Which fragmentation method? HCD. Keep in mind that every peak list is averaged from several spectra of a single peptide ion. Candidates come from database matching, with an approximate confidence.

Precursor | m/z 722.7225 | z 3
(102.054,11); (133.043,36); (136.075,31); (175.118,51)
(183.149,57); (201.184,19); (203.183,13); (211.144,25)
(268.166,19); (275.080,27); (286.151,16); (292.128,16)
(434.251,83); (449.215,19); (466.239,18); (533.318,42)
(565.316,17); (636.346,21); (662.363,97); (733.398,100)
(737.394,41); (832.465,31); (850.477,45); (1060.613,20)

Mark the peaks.
* 102.054 = imm E
* 133.043 = imm C(cam)
* 136.075 = imm Y
* 175.118 = y1
* 183.149 = internal PI-CO
* 211.144 = internal PI
* 275.080 = internal C(+57.02)N
* 286.151 = y2-NH3
* 292.128 = internal YQ
* 434.251 = b1
* 449.215 = y3-NH3
* 466.239 = y3
* 533.318 = b2
* 565.316 = y4
* 636.346 = y5
* 662.363 = b3
* 733.398 = b4
* 737.394 = y6
* 832.465 = b5
* 850.477 = y7
* 1060.613 = y9

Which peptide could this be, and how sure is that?
(+304.21)-EVEAVC(+57.02)NPIITAVYQR (prob. 0.99)